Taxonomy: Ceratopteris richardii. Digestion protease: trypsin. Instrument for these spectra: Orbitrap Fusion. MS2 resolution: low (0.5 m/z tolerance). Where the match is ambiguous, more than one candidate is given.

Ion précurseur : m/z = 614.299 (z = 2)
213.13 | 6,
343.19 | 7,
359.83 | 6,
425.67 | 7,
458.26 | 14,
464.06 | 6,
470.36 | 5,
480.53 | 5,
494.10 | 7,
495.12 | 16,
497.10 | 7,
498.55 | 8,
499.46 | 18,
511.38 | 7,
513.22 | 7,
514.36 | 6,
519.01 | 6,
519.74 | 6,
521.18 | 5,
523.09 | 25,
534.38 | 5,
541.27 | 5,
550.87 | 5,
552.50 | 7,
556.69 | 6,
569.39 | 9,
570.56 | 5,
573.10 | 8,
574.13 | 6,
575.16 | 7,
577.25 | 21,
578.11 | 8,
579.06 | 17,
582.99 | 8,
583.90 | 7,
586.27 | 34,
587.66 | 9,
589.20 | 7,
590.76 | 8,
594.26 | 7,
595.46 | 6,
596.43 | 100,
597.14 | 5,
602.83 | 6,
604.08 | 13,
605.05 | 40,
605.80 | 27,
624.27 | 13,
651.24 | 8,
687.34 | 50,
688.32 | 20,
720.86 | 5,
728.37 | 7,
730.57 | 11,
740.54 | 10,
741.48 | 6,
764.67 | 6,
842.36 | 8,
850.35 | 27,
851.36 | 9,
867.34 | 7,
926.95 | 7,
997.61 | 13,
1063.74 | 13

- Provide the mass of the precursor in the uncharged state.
  1226.583 Da. Working: subtract the proton mass 1.00728 from the m/z, then multiply by 2.

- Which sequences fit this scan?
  {"ETFYTQDPVK": 0.99}

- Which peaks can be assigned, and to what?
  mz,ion
213.13,b2-H2O
343.19,y3
425.67,y7++
458.26,y4
499.46,y8++
513.22,a4
523.09,b4-H2O
541.27,b4
586.27,y5
605.05,parent-H2O++
624.27,b5-H2O
687.34,y6
688.32,y6 iso1
850.35,y7
851.36,y7 iso1
867.34,b7-H2O
997.61,y8